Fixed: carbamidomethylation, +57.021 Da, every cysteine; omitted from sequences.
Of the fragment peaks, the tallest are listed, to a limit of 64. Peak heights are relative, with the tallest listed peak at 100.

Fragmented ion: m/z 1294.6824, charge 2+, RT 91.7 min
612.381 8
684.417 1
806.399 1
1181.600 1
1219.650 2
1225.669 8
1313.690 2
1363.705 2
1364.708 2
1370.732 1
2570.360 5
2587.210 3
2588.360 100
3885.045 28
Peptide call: LLSGFTADTSLLGSPPNSFAPLVQR
Certainty: toss-up
Measured neutral mass: 2587.350 Da
Peak annotations: 612.381: y5 | 1181.600: y23++ | 1219.650: b12 | 1225.669: y11 | 1363.705: b14 | 1364.708: b14 isotope | 2588.360: precursor

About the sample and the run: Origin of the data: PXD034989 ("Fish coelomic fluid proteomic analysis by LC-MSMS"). Enzyme used for proteolysis: trypsin. Instrument | timsTOF Pro.